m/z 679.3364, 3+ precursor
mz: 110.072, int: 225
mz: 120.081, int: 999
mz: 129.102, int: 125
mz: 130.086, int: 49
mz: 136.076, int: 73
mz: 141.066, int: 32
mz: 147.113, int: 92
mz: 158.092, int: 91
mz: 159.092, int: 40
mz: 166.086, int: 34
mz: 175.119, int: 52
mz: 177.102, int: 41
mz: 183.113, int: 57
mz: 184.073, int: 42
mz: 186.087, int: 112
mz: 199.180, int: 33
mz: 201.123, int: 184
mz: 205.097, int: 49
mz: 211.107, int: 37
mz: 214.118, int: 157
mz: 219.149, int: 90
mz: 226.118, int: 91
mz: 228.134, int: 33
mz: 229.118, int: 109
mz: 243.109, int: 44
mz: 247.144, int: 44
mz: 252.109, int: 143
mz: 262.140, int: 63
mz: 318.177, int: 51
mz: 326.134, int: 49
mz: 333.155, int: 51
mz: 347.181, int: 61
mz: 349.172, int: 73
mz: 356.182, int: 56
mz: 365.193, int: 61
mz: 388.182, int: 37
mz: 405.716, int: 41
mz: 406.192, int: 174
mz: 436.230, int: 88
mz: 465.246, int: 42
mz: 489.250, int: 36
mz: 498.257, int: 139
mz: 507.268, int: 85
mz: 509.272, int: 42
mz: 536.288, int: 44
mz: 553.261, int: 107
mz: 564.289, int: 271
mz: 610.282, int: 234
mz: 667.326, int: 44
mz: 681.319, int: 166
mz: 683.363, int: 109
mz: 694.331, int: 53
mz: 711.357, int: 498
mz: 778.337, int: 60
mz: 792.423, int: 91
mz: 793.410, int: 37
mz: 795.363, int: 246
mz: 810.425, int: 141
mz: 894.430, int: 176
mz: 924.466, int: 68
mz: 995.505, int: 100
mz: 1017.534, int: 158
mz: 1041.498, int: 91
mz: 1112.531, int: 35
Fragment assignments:
110.072	imm H
120.081	imm F
129.102	y1-H2O
130.086	y1-NH3
147.113	y1
158.092	int. NA-CO
166.086	y3-H2O 2+
177.102	int. GF-CO
186.087	int. NA
205.097	int. GF
214.118	int. VN
219.149	int. FV-CO
228.134	int. NL
243.109	int. NAG
247.144	int. FV
252.109	b2
262.140	y2
333.155	int. NAF
347.181	b3-H2O
349.172	y3
356.182	b7 2+
365.193	b3
388.182	y4-H2O
405.716	b8 2+
406.192	y4
436.230	b4
498.257	b10 2+
507.268	b5
553.261	y5
564.289	b6
610.282	y6
681.319	y7
683.363	a7
694.331	b7-NH3
711.357	b7
778.337	y8-NH3
795.363	y8
810.425	b8
894.430	y9
924.466	b9
995.505	b10
1041.498	y10
1112.531	y11
Best match: HNLAAGFVNAFVNAGFGSDK
How sure: firm, 99%
Mods: none
Formula: C92H134N26O27
Error: -1.9 ppm
Explained intensity: 81%
Backbone bonds with an ion: 18 of 19
Protein match: 26S proteasome regulatory subunit rpn-1 (rpn-1, Q7S8R8)
Species: Neurospora crassa
Stretches of unproven order: H1-N2

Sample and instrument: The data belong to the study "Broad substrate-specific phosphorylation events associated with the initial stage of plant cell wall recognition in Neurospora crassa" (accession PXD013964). The analysed material came from Neurospora crassa. Sample conditions: strain: FGSC 2489; genotype: wild type; medium: Vogel's salts, pre-grown on 2% sucrose; treatment: glucomannodextrins; dose: 2 mM; time: 2 minute. Protease: trypsin. Instrument | Q Exactive.